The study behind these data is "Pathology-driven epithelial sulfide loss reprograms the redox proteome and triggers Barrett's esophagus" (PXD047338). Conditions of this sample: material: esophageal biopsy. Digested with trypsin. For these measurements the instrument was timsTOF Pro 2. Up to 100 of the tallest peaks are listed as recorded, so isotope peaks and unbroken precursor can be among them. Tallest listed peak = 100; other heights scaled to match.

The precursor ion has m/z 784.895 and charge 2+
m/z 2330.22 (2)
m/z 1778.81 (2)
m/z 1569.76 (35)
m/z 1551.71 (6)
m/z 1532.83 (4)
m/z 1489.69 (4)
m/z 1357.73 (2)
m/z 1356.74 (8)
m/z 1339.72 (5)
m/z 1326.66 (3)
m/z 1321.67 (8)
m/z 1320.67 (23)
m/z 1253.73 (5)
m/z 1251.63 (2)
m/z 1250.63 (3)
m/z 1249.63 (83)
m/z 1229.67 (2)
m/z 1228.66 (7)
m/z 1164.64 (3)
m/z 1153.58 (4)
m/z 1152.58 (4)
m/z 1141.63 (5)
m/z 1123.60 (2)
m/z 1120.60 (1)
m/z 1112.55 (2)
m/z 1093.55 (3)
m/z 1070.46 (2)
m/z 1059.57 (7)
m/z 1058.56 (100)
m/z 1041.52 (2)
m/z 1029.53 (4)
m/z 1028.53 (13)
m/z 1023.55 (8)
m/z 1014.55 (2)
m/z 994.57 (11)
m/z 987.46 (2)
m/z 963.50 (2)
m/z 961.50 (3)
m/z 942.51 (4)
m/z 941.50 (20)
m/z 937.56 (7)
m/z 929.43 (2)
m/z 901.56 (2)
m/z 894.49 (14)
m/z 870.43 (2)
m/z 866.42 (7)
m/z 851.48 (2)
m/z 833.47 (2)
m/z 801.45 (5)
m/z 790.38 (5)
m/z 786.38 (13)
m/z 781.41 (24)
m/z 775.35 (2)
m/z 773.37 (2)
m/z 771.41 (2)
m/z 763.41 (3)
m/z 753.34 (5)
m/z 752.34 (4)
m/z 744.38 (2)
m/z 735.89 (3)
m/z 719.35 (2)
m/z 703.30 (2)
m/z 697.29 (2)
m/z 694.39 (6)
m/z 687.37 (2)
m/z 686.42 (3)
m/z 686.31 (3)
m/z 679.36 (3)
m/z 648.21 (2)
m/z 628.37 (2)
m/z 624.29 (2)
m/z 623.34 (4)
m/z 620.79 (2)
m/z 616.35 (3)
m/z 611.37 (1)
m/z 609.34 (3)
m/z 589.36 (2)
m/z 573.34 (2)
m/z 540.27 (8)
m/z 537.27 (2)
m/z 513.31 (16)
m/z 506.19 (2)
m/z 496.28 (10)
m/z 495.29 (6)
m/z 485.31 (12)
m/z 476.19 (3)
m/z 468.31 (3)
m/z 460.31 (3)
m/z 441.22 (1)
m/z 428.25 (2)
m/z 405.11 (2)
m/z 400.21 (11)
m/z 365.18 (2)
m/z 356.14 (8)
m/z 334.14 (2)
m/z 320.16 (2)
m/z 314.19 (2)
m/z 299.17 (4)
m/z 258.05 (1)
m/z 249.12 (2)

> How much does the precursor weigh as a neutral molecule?
1567.775 Da, from (m/z − 1.00728) × 2.

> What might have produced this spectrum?
TFAPEEISAM(diox)VLTK
Confidence in the match: 0.90

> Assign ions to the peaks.
b2 at 249.12; b3 at 320.16; internal-PEE at 356.14; y4 at 460.31; y5 at 623.34; y7-H2O at 763.41; y7 at 781.41; y8 at 894.49; y9 at 1023.55; y10 at 1152.58; y10 13C at 1153.58; y11 at 1249.63; y11 13C at 1250.63; y11 13C2 at 1251.63; y12 at 1320.67; y12 13C at 1321.67

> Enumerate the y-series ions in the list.
y4, y5, y7, y8, y9, y10, y11 and y12.

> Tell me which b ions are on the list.
b2 and b3.

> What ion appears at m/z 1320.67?
m/z 1320.67 is due to y12, that is, the last 12 residues (APEEISAMVLTK), charge 1+.